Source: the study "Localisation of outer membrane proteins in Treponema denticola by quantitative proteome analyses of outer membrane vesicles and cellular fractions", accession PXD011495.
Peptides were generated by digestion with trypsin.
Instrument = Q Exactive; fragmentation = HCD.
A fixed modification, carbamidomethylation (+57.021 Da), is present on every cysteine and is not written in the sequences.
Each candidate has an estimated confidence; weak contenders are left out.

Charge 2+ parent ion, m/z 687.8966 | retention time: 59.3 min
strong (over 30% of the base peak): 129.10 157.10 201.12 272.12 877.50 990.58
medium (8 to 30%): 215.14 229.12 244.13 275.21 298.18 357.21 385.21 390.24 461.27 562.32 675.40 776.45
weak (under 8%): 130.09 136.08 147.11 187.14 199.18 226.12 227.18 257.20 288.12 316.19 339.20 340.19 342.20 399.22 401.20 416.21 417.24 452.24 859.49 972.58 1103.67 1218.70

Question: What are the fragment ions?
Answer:
mz,ion
147.11,y1+
275.21,y2+
390.24,y3+
461.27,y4+
562.32,y5+
675.40,y6+
776.45,y7+
877.50,y8+
990.58,y9+
1103.67,y10+
1218.70,y11+
157.10,b2+
272.12,b3+
385.21,b4+
130.09,y1-NH3+
257.20,y2-H2O+
859.49,y8-H2O+
972.58,y9-H2O+
129.10,a2+
244.13,a3+
357.21,a4+
187.14,internal IT-CO
199.18,internal II-CO
201.12,internal DI-CO
215.14,internal IT
227.18,internal II
229.12,internal DI
288.12,internal TAD
298.18,internal ITT-H2O
316.19,internal ITT
342.20,internal DII
401.20,internal ITAD
416.21,internal TADK
417.24,internal TTIT

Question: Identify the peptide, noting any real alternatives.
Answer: GVDIITTITADKK
Probability correct: 99%
Close rivals: none

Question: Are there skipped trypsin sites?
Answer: The peptide has 1, after K12.

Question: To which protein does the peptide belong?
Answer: Ornithine cyclodeaminase (arcB, Q73J22), residues 196 to 208.